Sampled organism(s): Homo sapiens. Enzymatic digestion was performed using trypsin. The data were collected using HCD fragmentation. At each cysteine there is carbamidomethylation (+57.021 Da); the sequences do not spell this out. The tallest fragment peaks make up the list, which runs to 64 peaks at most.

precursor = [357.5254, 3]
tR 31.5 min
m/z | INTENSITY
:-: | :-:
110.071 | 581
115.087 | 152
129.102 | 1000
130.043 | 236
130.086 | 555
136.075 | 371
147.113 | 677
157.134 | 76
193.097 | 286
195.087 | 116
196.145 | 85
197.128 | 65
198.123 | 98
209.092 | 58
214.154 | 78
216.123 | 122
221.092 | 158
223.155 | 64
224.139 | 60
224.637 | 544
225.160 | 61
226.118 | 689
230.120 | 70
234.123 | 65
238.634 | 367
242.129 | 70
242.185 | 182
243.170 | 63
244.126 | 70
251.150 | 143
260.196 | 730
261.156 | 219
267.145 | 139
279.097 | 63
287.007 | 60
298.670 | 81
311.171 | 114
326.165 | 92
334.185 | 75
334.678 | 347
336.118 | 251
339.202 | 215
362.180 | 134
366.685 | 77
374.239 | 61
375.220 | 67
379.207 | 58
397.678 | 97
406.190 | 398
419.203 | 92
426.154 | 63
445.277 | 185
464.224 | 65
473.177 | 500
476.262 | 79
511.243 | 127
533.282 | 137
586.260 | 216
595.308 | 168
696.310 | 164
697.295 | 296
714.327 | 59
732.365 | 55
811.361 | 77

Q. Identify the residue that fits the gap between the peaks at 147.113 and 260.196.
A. The separation is 113.083, consistent with leucine or isoleucine (L/I) at residue mass 113.084.

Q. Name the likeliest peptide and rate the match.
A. PQIHGYDLK
Assignment confidence: almost certain, 99%

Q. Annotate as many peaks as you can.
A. {"y1 +K": 147.113, "y2 +L": 260.196, "y3 +D": 375.220, "y5 +GY": 595.308, "y6 +H": 732.365, "y6++": 366.685, "b2 +PQ": 226.118, "b3 +I": 339.202, "b4 +H": 476.262, "b4++": 238.634, "b5 +G": 533.282, "b5++": 267.145, "b7++ +YD": 406.190, "y1-H2O": 129.102, "y1-NH3": 130.086, "y2-H2O": 242.185, "y2-NH3": 243.170, "b2-NH3": 209.092, "b4-NH3++": 230.120, "b7-NH3++": 397.678, "a2": 198.123, "int(GY-CO)": 193.097, "int(HG)": 195.087, "int(GY)": 221.092, "int(IH-CO)": 223.155, "int(IH)": 251.150, "int(YD)": 279.097, "int(GYD)": 336.118, "int(QIH)": 379.207, "int(HGYD)": 473.177, "immonium H": 110.071, "immonium Y": 136.075}

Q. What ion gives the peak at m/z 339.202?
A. m/z 339.202, ion b3, the first 3 residues (PQI), charge 1+.